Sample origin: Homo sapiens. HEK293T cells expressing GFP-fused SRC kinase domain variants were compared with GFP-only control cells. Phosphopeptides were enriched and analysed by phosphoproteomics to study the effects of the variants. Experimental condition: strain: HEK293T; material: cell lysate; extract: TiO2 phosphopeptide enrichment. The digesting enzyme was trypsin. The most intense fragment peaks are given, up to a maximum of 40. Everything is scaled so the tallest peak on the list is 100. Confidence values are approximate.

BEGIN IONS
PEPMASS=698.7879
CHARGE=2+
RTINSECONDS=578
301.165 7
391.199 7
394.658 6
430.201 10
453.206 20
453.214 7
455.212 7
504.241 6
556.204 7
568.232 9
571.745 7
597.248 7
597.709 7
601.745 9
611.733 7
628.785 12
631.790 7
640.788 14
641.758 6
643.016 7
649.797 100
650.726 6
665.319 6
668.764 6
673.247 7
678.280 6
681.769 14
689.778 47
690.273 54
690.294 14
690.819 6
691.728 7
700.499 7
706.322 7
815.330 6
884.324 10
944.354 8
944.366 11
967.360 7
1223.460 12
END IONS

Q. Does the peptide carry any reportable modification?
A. Yes. Reportable: phosphorylation on Y5.

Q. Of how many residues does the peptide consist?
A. 10 residues.

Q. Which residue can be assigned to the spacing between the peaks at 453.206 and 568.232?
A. The gap equals 115.026 and corresponds to aspartate (D), which has a residue mass of 115.027.

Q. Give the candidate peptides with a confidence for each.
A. SRGEY(ph)RDYDR
Conf.: good
Next best: none close

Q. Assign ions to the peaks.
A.
m/z 453.206: y3 +YDR
m/z 568.232: y4 +D
m/z 967.360: y6 +Y(ph)R
m/z 301.165: b3 +SRG
m/z 430.201: b4 +E
m/z 673.247: b5 +Y(ph)
m/z 944.366: b7 +RD
m/z 611.733: b9²⁺ +YD
m/z 706.322: y5-H2O
m/z 649.797: prec-H3PO4²⁺
m/z 689.778: prec-H2O²⁺
m/z 690.273: prec-NH3²⁺

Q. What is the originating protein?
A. Serrate RNA effector molecule homolog (SRRT, Q9BXP5), residues 51 to 60.